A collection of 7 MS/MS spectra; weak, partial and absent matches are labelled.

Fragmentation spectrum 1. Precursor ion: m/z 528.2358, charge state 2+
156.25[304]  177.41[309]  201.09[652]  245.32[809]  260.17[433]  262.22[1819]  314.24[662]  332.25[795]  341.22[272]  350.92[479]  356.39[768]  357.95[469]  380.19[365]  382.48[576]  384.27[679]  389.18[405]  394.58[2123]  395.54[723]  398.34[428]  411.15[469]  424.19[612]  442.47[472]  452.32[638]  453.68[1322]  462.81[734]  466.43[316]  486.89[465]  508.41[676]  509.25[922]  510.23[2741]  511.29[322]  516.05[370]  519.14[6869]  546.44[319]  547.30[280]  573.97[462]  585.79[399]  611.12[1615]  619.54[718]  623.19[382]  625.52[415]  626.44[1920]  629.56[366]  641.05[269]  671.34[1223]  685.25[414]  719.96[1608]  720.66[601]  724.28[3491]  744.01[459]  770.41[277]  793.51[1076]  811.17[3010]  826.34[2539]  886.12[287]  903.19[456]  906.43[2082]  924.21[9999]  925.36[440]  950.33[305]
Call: ANS(+79.97)EELSLI
Posterior probability: 99%
PTMs: phosphorylation on S3
Elemental formula: C41H71N10O20P
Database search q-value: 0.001
Fragment assignments:
156.25[304][?]  177.41[309][?]  201.09[652][?]  245.32[809][y2]  260.17[433][?]  262.22[1819][?]  314.24[662][y3-18]  332.25[795][y3]  341.22[272][?]  350.92[479][?]  356.39[768][?]  357.95[469][?]  380.19[365][?]  382.48[576][?]  384.27[679][b4-98]  389.18[405][?]  394.58[2123][?]  395.54[723][?]  398.34[428][?]  411.15[469][?]  424.19[612][?]  442.47[472][?]  452.32[638][?]  453.68[1322][?]  462.81[734][?]  466.43[316][?]  486.89[465][?]  508.41[676][?]  509.25[922][?]  510.23[2741][?]  511.29[322][?]  516.05[370][?]  519.14[6869][prec-18^2]  546.44[319][?]  547.30[280][?]  573.97[462][?]  585.79[399][?]  611.12[1615][b5]  619.54[718][?]  623.19[382][?]  625.52[415][?]  626.44[1920][b6-98]  629.56[366][?]  641.05[269][?]  671.34[1223][?]  685.25[414][?]  719.96[1608][?]  720.66[601][?]  724.28[3491][b6]  744.01[459][?]  770.41[277][?]  793.51[1076][?]  811.17[3010][b7]  826.34[2539][b8-98]  886.12[287][?]  903.19[456][?]  906.43[2082][b8-18]  924.21[9999][b8]  925.36[440][b8 isotope]  950.33[305][?]

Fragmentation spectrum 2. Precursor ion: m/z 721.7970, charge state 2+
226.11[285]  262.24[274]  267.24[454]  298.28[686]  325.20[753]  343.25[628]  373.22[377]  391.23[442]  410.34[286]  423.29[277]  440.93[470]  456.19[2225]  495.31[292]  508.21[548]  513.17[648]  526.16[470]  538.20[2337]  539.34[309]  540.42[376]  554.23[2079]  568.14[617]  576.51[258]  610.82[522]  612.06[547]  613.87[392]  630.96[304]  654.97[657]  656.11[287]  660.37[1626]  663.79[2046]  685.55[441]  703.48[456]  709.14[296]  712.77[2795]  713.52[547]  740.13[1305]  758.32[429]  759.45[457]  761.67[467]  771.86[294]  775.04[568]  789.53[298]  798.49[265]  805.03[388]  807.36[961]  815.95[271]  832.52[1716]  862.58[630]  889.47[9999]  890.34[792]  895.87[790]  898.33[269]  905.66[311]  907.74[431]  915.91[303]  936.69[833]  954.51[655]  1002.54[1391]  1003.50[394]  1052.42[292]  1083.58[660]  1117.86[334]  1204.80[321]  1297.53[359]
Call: S(+79.97)ASDIGFFFEDK
Posterior probability: 85%
Other possibilities: SAS(+79.97)DIGFFFEDK 15%
PTMs: phosphorylation on S1
Elemental formula: C63H88N13O24P
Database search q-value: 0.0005
Fragment assignments, assuming the first:
226.11[285][?]  262.24[274][y2]  267.24[454][?]  298.28[686][?]  325.20[753][?]  343.25[628][b4-98]  373.22[377][y3-18]  391.23[442][y3]  410.34[286][?]  423.29[277][?]  440.93[470][?]  456.19[2225][b5-98]  495.31[292][?]  508.21[548][?]  513.17[648][b6-98]  526.16[470][a5]  538.20[2337][y4]  539.34[309][y4 isotope]  540.42[376][?]  554.23[2079][b5]  568.14[617][?]  576.51[258][?]  610.82[522][?]  612.06[547][?]  613.87[392][?]  630.96[304][?]  654.97[657][?]  656.11[287][?]  660.37[1626][b7-98]  663.79[2046][?]  685.55[441][?]  703.48[456][?]  709.14[296][?]  712.77[2795][prec-18^2]  713.52[547][?]  740.13[1305][?]  758.32[429][b7]  759.45[457][?]  761.67[467][?]  771.86[294][?]  775.04[568][?]  789.53[298][?]  798.49[265][?]  805.03[388][?]  807.36[961][b8-98]  815.95[271][?]  832.52[1716][y6]  862.58[630][?]  889.47[9999][y7]  890.34[792][y7 isotope]  895.87[790][?]  898.33[269][?]  905.66[311][?]  907.74[431][?]  915.91[303][?]  936.69[833][?]  954.51[655][b9-98]  1002.54[1391][y8]  1003.50[394][y8 isotope]  1052.42[292][b9]  1083.58[660][b10-98]  1117.86[334][?]  1204.80[321][?]  1297.53[359][?]

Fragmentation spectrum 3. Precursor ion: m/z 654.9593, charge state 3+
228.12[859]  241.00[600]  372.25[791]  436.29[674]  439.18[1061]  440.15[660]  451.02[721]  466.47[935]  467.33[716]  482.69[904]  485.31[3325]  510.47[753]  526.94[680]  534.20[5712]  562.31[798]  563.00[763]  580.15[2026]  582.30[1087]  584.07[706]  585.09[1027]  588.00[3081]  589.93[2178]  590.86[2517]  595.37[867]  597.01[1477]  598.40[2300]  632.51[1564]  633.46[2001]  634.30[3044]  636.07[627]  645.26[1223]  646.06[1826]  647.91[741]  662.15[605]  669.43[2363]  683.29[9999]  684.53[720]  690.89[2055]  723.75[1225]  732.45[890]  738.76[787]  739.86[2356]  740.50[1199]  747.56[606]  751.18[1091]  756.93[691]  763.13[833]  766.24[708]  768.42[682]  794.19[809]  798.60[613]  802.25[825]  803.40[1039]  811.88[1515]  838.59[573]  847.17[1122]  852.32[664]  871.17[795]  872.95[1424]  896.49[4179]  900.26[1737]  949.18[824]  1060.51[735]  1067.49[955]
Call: LEELIANIS(+79.97)PAVS(+79.97)M(+15.99)SGR
Posterior probability: 55%
Other possibilities: LEELIANIS(+79.97)PAVSM(+15.99)S(+79.97)GR 45%
Fragment assignments, assuming the first:
228.12[859][?]  241.00[600][?]  372.25[791][b3]  436.29[674][?]  439.18[1061][?]  440.15[660][?]  451.02[721][y8^2]  466.47[935][?]  467.33[716][?]  482.69[904][?]  485.31[3325][b4]  510.47[753][?]  526.94[680][?]  534.20[5712][y9^2]  562.31[798][?]  563.00[763][?]  580.15[2026][?]  582.30[1087][?]  584.07[706][?]  585.09[1027][?]  588.00[3081][?]  589.93[2178][?]  590.86[2517][y10^2]  595.37[867][?]  597.01[1477][?]  598.40[2300][b5]  632.51[1564][?]  633.46[2001][?]  634.30[3044][y6-98 or y12-98^2]  636.07[627][?]  645.26[1223][?]  646.06[1826][?]  647.91[741][y11^2]  662.15[605][?]  669.43[2363][b6]  683.29[9999][y12^2]  684.53[720][?]  690.89[2055][y13-98^2]  723.75[1225][?]  732.45[890][y6]  738.76[787][?]  739.86[2356][y13^2]  740.50[1199][?]  747.56[606][y14-98^2]  751.18[1091][?]  756.93[691][?]  763.13[833][?]  766.24[708][?]  768.42[682][?]  794.19[809][?]  798.60[613][?]  802.25[825][?]  803.40[1039][y7]  811.88[1515][?]  838.59[573][?]  847.17[1122][?]  852.32[664][?]  871.17[795][?]  872.95[1424][?]  896.49[4179][b8]  900.26[1737][y8]  949.18[824][?]  1060.51[735][?]  1067.49[955][y9]

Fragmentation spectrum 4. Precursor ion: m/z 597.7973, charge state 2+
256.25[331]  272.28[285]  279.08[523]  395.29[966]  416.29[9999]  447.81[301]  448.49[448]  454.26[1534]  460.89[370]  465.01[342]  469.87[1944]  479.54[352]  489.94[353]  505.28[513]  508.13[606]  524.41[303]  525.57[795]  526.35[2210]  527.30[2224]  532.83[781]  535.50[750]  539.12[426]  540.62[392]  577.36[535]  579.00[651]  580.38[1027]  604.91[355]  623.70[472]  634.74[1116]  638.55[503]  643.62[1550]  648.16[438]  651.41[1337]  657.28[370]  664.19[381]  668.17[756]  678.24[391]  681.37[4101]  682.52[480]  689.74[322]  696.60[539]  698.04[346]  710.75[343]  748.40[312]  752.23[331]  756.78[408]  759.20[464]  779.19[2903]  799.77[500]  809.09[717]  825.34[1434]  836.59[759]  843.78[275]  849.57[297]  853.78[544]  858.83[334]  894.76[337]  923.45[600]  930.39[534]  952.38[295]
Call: SAIS(+79.97)LVQPSGR
Posterior probability: 99%
PTMs: phosphorylation on S4
Elemental formula: C47H84N15O19P
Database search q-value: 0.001
Fragment assignments:
256.25[331][?]  272.28[285][b3]  279.08[523][?]  395.29[966][?]  416.29[9999][y4]  447.81[301][?]  448.49[448][?]  454.26[1534][b5-98]  460.89[370][?]  465.01[342][?]  469.87[1944][y9-98^2]  479.54[352][?]  489.94[353][?]  505.28[513][?]  508.13[606][?]  524.41[303][?]  525.57[795][?]  526.35[2210][y5-18]  527.30[2224][y5-17]  532.83[781][?]  535.50[750][?]  539.12[426][?]  540.62[392][?]  577.36[535][?]  579.00[651][?]  580.38[1027][?]  604.91[355][?]  623.70[472][?]  634.74[1116][?]  638.55[503][?]  643.62[1550][?]  648.16[438][?]  651.41[1337][b6]  657.28[370][?]  664.19[381][?]  668.17[756][?]  678.24[391][?]  681.37[4101][b7-98]  682.52[480][b7-98 isotope]  689.74[322][?]  696.60[539][?]  698.04[346][?]  710.75[343][?]  748.40[312][?]  752.23[331][?]  756.78[408][?]  759.20[464][?]  779.19[2903][?]  799.77[500][?]  809.09[717][?]  825.34[1434][?]  836.59[759][?]  843.78[275][?]  849.57[297][?]  853.78[544][?]  858.83[334][?]  894.76[337][?]  923.45[600][y8]  930.39[534][?]  952.38[295][?]

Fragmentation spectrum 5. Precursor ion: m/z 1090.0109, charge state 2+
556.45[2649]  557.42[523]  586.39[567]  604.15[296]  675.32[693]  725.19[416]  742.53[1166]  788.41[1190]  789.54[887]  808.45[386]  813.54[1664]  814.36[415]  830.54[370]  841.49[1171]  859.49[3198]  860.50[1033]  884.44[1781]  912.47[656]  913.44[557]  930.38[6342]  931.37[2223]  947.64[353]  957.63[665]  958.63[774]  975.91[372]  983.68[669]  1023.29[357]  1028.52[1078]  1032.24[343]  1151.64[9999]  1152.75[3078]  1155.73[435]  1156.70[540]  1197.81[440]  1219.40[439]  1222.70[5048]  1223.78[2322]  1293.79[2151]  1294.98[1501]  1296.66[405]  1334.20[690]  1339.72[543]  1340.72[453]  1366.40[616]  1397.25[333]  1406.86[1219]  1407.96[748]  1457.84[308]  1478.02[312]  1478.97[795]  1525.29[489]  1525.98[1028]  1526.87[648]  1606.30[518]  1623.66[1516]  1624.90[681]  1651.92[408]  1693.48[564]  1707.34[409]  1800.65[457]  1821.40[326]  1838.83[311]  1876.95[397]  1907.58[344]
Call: FGS(+79.97)DSGAALAAPAVAAGEPGVQR
Posterior probability: 60%
Other possibilities: FGSDS(+79.97)GAALAAPAVAAGEPGVQR 40%
Fragment assignments, assuming the first:
556.45[2649][y5]  557.42[523][y5 isotope]  586.39[567][?]  604.15[296][?]  675.32[693][b8-98]  725.19[416][?]  742.53[1166][y7]  788.41[1190][b9-98]  789.54[887][?]  808.45[386][?]  813.54[1664][y8]  814.36[415][y8 isotope]  830.54[370][?]  841.49[1171][?]  859.49[3198][b10-98]  860.50[1033][b10-98 isotope]  884.44[1781][y9]  912.47[656][?]  913.44[557][?]  930.38[6342][b11-98]  931.37[2223][b11-98 isotope]  947.64[353][?]  957.63[665][?]  958.63[774][?]  975.91[372][?]  983.68[669][y10]  1023.29[357][?]  1028.52[1078][b11]  1032.24[343][?]  1151.64[9999][y12]  1152.75[3078][y12 isotope]  1155.73[435][?]  1156.70[540][?]  1197.81[440][b14-98]  1219.40[439][?]  1222.70[5048][y13]  1223.78[2322][y13 isotope]  1293.79[2151][y14]  1294.98[1501][y14 isotope]  1296.66[405][?]  1334.20[690][?]  1339.72[543][b16-98]  1340.72[453][b16-98 isotope]  1366.40[616][?]  1397.25[333][?]  1406.86[1219][y15]  1407.96[748][y15 isotope]  1457.84[308][?]  1478.02[312][y16]  1478.97[795][?]  1525.29[489][?]  1525.98[1028][?]  1526.87[648][?]  1606.30[518][?]  1623.66[1516][b18]  1624.90[681][?]  1651.92[408][?]  1693.48[564][?]  1707.34[409][?]  1800.65[457][?]  1821.40[326][?]  1838.83[311][?]  1876.95[397][?]  1907.58[344][?]

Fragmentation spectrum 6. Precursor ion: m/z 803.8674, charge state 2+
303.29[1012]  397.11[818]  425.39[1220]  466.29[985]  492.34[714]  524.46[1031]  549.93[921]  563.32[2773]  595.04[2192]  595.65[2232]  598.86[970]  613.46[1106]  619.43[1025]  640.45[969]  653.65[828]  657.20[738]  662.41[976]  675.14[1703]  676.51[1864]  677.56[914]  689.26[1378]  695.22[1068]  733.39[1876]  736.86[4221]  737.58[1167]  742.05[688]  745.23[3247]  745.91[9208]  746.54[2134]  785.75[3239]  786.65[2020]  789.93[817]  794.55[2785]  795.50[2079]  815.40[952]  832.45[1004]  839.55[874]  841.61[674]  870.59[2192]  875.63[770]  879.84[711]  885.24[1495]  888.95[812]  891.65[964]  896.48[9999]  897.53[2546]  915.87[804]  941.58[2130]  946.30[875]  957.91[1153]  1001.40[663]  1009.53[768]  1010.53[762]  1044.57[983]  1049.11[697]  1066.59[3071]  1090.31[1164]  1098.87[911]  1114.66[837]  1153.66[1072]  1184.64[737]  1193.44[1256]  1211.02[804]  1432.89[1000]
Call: AASS(+79.97)GSGIGYIM(+15.99)LQR
Posterior probability: 85%
Other possibilities: AAS(+79.97)SGSGIGYIM(+15.99)LQR 10%
PTMs: phosphorylation on S4 and oxidation on M12
Elemental formula: C64H108N19O25PS
Fragment assignments, assuming the first:
303.29[1012][y2]  397.11[818][b4]  425.39[1220][?]  466.29[985][?]  492.34[714][?]  524.46[1031][?]  549.93[921][?]  563.32[2773][y4]  595.04[2192][?]  595.65[2232][?]  598.86[970][?]  613.46[1106][b8-98]  619.43[1025][?]  640.45[969][y12-98^2]  653.65[828][?]  657.20[738][?]  662.41[976][?]  675.14[1703][?]  676.51[1864][y5]  677.56[914][y5 isotope]  689.26[1378][y12^2]  695.22[1068][?]  733.39[1876][?]  736.86[4221][?]  737.58[1167][?]  742.05[688][?]  745.23[3247][?]  745.91[9208][?]  746.54[2134][?]  785.75[3239][?]  786.65[2020][?]  789.93[817][?]  794.55[2785][?]  795.50[2079][?]  815.40[952][?]  832.45[1004][?]  839.55[874][y6]  841.61[674][?]  870.59[2192][?]  875.63[770][?]  879.84[711][?]  885.24[1495][?]  888.95[812][?]  891.65[964][?]  896.48[9999][y7]  897.53[2546][y7 isotope]  915.87[804][?]  941.58[2130][?]  946.30[875][?]  957.91[1153][?]  1001.40[663][?]  1009.53[768][y8]  1010.53[762][?]  1044.57[983][b11]  1049.11[697][?]  1066.59[3071][y9]  1090.31[1164][?]  1098.87[911][?]  1114.66[837][?]  1153.66[1072][y10]  1184.64[737][?]  1193.44[1256][?]  1211.02[804][?]  1432.89[1000][?]

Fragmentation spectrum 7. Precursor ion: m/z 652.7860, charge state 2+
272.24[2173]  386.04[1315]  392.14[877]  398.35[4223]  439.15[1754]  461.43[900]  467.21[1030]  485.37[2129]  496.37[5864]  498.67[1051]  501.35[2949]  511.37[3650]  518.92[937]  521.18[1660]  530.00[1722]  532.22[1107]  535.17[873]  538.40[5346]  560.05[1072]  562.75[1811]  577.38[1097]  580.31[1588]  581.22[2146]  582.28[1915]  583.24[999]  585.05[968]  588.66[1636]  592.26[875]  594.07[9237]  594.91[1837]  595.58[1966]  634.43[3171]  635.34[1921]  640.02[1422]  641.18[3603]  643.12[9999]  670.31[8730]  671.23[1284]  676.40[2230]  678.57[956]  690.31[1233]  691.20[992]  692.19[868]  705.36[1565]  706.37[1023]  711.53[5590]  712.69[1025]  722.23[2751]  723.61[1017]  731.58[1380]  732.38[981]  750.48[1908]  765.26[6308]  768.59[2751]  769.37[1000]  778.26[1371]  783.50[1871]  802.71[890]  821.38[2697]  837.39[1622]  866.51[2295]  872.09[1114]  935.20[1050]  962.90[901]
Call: S(+79.97)ASSAVLLGS(+79.97)PR
Posterior probability: 65%
Other possibilities: SAS(+79.97)SAVLLGS(+79.97)PR 20%; SASS(+79.97)AVLLGS(+79.97)PR 15%
Fragment assignments, assuming the first:
272.24[2173][y2]  386.04[1315][?]  392.14[877][?]  398.35[4223][y4-98]  439.15[1754][y3]  461.43[900][?]  467.21[1030][?]  485.37[2129][b6-98]  496.37[5864][y4]  498.67[1051][?]  501.35[2949][?]  511.37[3650][y5-98]  518.92[937][?]  521.18[1660][?]  530.00[1722][?]  532.22[1107][?]  535.17[873][?]  538.40[5346][?]  560.05[1072][?]  562.75[1811][?]  577.38[1097][?]  580.31[1588][?]  581.22[2146][?]  582.28[1915][?]  583.24[999][?]  585.05[968][?]  588.66[1636][?]  592.26[875][y5-17]  594.07[9237][?]  594.91[1837][?]  595.58[1966][?]  634.43[3171][?]  635.34[1921][?]  640.02[1422][?]  641.18[3603][?]  643.12[9999][?]  670.31[8730][?]  671.23[1284][?]  676.40[2230][?]  678.57[956][?]  690.31[1233][?]  691.20[992][?]  692.19[868][?]  705.36[1565][?]  706.37[1023][?]  711.53[5590][b8-98]  712.69[1025][b8-98 isotope]  722.23[2751][y6]  723.61[1017][y7-98]  731.58[1380][?]  732.38[981][?]  750.48[1908][?]  765.26[6308][?]  768.59[2751][b9-98]  769.37[1000][?]  778.26[1371][?]  783.50[1871][?]  802.71[890][?]  821.38[2697][y7]  837.39[1622][?]  866.51[2295][b9]  872.09[1114][?]  935.20[1050][?]  962.90[901][?]

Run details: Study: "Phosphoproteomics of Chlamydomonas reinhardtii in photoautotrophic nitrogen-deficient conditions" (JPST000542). Proteolytic enzyme: trypsin. Instrument = LTQ Orbitrap. Fragment tolerance: 0.5 m/z.